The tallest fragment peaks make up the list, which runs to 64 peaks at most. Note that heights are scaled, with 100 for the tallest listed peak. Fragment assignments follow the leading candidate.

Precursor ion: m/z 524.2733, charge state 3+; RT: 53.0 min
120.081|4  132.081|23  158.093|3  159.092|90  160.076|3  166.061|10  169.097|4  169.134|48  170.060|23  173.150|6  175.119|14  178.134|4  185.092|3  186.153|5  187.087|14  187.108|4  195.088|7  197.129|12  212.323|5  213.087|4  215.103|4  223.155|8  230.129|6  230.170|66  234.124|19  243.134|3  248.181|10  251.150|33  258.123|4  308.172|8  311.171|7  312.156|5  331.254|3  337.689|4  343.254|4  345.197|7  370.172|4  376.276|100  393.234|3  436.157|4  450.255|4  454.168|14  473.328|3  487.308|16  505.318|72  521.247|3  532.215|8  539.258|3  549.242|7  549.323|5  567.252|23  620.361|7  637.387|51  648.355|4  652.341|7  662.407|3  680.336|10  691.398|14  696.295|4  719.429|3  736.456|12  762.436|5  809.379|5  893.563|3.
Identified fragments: 376.276 = y1; 159.092 = imm(W); 505.318 = y2; 230.170 = tag ion; 251.150 = b2; 567.252 = b6; 487.308 = y2-H2O; 691.398 = y3; 680.336 = b7; 223.155 = a2; 308.172 = b3; 549.242 = b6-H2O; 195.088 = HG internal; 652.341 = a7; 230.129 = AW-CO internal; 762.436 = y4; 809.379 = b8; 258.123 = AW internal; 337.689 = y3-NH3++; 243.134 = LE internal; 539.258 = a6
Matches:
  LHGSGDLEAWEK(+229.16) (confidence 0.99)
PTMs: a TMT 6/10/11-plex tag on K12
Formula: C67[13C]4H108N17[15N]O22
Mass error: -0.6 ppm
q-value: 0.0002
Source protein: Cytosol aminopeptidase (Lap3, Q9CPY7)
Residues: 177-188
Observed mass: 1569.798 Da

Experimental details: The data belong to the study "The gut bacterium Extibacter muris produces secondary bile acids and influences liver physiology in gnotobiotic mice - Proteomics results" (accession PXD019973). The material is from Mus musculus. Sample details: material: liver. Digested with trypsin. The instrument used was Q Exactive HF.